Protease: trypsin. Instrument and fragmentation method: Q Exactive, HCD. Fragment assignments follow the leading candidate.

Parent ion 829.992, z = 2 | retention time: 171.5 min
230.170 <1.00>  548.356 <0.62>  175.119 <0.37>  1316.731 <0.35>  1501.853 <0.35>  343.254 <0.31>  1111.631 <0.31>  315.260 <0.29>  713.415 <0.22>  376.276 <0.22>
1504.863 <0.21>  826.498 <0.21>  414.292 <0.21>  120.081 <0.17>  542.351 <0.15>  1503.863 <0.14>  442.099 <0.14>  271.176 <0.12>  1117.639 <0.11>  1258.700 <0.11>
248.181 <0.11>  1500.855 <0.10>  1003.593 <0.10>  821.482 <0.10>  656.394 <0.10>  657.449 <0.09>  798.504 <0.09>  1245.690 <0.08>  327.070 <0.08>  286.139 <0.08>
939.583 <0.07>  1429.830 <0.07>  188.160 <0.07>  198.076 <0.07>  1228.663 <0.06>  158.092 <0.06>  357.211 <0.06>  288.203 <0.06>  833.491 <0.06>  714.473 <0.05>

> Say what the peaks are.
y(1) 175.119, y(2) 288.203, y(4) 548.356, y(7) 833.491, y(9) 1003.593, y(10) 1117.639, y(11) 1245.690, y(12) 1316.731, b(1) 343.254, b(2) 414.292, b(3) 542.351, b(4) 656.394, b(5) 713.415, b(6) 826.498, b(7) 939.583, b(9) 1111.631, b(10) 1258.700, y(1)-NH3 158.092, y(2)-NH3 271.176, y(11)-NH3 1228.663, a(1) 315.260, a(6) 798.504, precursor-NH3++ 821.482, internal-LGD 286.139, imm(F) 120.081, tag ion 230.170

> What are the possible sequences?
(tmt)-IAQNGILGDFIIR
Posterior probability: 0.99